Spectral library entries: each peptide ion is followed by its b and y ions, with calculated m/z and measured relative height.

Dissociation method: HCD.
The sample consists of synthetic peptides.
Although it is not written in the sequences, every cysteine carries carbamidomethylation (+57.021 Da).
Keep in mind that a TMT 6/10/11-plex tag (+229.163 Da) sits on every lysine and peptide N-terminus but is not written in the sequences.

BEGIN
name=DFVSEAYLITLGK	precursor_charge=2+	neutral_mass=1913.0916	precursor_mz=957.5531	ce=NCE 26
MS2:
345.197 | 37 b1
376.276 | 24 y1
433.297 | 97 y2
492.266 | 18 b2
546.381 | 37 y3
591.334 | 57 b3
647.429 | 100 y4
678.366 | 20 b4
760.513 | 52 y5
807.409 | 53 b5
873.597 | 41 y6
878.446 | 59 b6
1036.660 | 51 y7
1041.509 | 61 b7
1107.698 | 42 y8
1154.593 | 66 b8
1236.740 | 11 y9
1267.677 | 70 b9
1323.772 | 65 y10
1368.725 | 21 b10
1422.841 | 24 y11
1481.809 | 10 b11
1538.830 | 8 b12
1569.909 | 29 y12
END

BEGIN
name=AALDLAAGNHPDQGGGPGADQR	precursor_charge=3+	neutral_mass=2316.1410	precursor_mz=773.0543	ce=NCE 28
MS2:
175.119 | 5 y1
301.207 | 6 b1
303.178 | 100 y2
372.244 | 3 b2
418.204 | 3 y3
485.328 | 4 b3
577.763 | 27 y12^2+
582.322 | 50 b10^2+
600.355 | 27 b4
630.849 | 2 b11^2+
643.316 | 7 y6
646.292 | 13 y13^2+
688.362 | 32 b12^2+
700.337 | 4 y7
703.314 | 3 y14^2+
713.440 | 12 b5
731.825 | 6 y15^2+
752.391 | 17 b13^2+
757.359 | 7 y8
780.902 | 7 b14^2+
784.477 | 17 b6
802.862 | 3 y17^2+
809.413 | 8 b15^2+
814.380 | 17 y9
837.924 | 13 b16^2+
855.514 | 11 b7
859.404 | 11 y18^2+
912.535 | 11 b8
914.961 | 4 b18^2+
916.917 | 2 y19^2+
942.439 | 19 y10
950.479 | 6 b19^2+
973.459 | 2 y20^2+
1007.993 | 64 b20^2+
1008.978 | 18 y21^2+
1026.578 | 39 b9
1057.466 | 8 y11
1072.022 | 4 b21^2+
1154.518 | 71 y12
1163.637 | 12 b10
1291.577 | 3 y13
END

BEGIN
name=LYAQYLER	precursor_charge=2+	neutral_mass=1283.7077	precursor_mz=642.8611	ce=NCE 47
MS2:
175.119 | 100 y1
304.162 | 11 y2
343.254 | 76 b1
417.246 | 8 y3
506.318 | 64 b2
577.355 | 63 b3
580.309 | 9 y4
705.413 | 56 b4
708.367 | 4 y5
779.405 | 7 y6
868.477 | 6 b5
942.468 | 8 y7
END

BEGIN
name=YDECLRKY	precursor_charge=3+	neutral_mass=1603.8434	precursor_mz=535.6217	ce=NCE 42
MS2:
182.081 | 4 y1
348.224 | 3 y3^2+
393.234 | 19 b1
404.766 | 6 y4^2+
484.781 | 18 y5^2+
508.260 | 100 b2
533.763 | 12 b6^2+
539.339 | 61 y2
549.302 | 58 y6^2+
606.816 | 19 y7^2+
637.303 | 62 b3
797.334 | 29 b4
910.418 | 8 b5
1066.519 | 5 b6
1212.624 | 3 y7
END

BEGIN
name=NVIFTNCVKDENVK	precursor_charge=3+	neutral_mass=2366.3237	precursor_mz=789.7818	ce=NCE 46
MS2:
344.213 | 100 b1
376.276 | 26 y1
443.282 | 63 b2
475.344 | 7 y2
556.366 | 33 b3
589.387 | 7 y3
703.434 | 11 b4
718.430 | 7 y4
804.482 | 4 b5
833.457 | 5 y5
918.525 | 2 b6
1078.555 | 1 b7
END

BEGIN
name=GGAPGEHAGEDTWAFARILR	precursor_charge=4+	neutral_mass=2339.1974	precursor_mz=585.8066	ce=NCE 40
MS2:
175.119 | 41 y1
287.192 | 4 b1
288.203 | 4 y2
344.213 | 11 b2
388.250 | 5 y6^2+
401.287 | 7 y3
415.250 | 65 b3
418.217 | 30 b7^2+
423.769 | 4 y7^2+
453.735 | 7 b8^2+
482.246 | 4 b9^2+
512.303 | 4 b4
516.809 | 6 y8^2+
546.767 | 4 b10^2+
548.286 | 7 y14^3+
557.388 | 4 y4
567.333 | 44 y9^2+
569.324 | 41 b5
604.281 | 9 b11^2+
624.846 | 10 y10^2+
628.425 | 1 y5
642.659 | 2 y17^3+
654.805 | 2 b12^2+
689.367 | 4 y11^2+
698.367 | 100 b6
717.878 | 43 y12^2+
753.397 | 60 y13^2+
775.494 | 4 y6
821.926 | 7 y14^2+
835.426 | 2 b7
846.531 | 5 y7
906.463 | 1 b8
914.958 | 4 y16^2+
963.485 | 4 b9
1032.610 | 2 y8
1133.658 | 1 y9
END

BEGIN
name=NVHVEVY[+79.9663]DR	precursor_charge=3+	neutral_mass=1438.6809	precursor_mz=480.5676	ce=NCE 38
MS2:
175.119 | 25 y1
290.146 | 3 y2
290.674 | 47 b3^2+
340.208 | 6 b4^2+
344.213 | 38 b1
404.729 | 12 b5^2+
443.282 | 100 b2
454.264 | 3 b6^2+
499.211 | 2 y7^2+
533.176 | 12 y3
575.778 | 1 b7^2+
580.340 | 31 b3
632.244 | 25 y4
679.409 | 1 b4
761.287 | 14 y5
860.355 | 19 y6
END

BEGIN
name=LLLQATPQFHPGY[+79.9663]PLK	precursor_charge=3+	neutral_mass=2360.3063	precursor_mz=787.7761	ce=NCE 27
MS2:
343.254 | 19 b1
376.276 | 16 y1
456.338 | 16 b2
489.360 | 3 y2
492.262 | 100 y6^2+
560.791 | 32 y7^2+
569.422 | 14 b3
586.413 | 37 y3
634.326 | 9 y8^2+
689.906 | 84 b10^2+
697.481 | 10 b4
738.432 | 4 b11^2+
746.881 | 38 y10^2+
766.943 | 8 b12^2+
768.518 | 15 b5
797.405 | 9 y11^2+
829.442 | 5 y4
832.924 | 5 y12^2+
869.566 | 50 b6
886.464 | 15 y5
888.458 | 26 b13^2+
953.495 | 6 y14^2+
983.516 | 87 y6
1010.037 | 6 y15^2+
1094.677 | 9 b8
1241.745 | 16 b9
1378.804 | 10 b10
END